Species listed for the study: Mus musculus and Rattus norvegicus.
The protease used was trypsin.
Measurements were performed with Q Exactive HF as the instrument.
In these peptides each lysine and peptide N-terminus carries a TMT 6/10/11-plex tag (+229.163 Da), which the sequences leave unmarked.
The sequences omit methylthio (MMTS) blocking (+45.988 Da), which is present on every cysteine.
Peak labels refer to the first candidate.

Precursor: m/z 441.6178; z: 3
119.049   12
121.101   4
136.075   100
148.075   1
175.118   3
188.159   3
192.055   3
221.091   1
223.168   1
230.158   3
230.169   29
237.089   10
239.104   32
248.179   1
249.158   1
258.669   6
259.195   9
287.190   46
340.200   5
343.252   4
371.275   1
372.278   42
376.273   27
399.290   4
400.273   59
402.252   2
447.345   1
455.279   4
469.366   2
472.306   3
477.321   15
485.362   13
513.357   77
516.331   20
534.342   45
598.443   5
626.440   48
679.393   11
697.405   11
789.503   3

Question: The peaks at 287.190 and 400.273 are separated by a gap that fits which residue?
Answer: The match is leucine or isoleucine (L/I): gap 113.083, residue mass 113.084.

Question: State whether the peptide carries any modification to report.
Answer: Nope.

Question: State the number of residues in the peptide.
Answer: 8 residues.

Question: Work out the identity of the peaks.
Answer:
- 376.273: y1 +K
- 477.321: y2 +T
- 534.342: y3 +G
- 697.405: y4 +Y
- 287.190: b1 +G
- 400.273: b2 +I
- 513.357: b3 +L
- 626.440: b4 +L
- 789.503: b5 +Y
- 230.158: y2-H2O^2+
- 516.331: y3-H2O
- 258.669: y3-H2O^2+
- 679.393: y4-H2O
- 340.200: y4-H2O^2+
- 259.195: a1
- 372.278: a2
- 485.362: a3
- 598.443: a4
- 221.091: internal-YG
- 136.075: imm Y
- 230.169: intact tag

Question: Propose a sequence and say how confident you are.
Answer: GILLYGTK (0.99)

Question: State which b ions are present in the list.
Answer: b1, b2, b3, b4 and b5.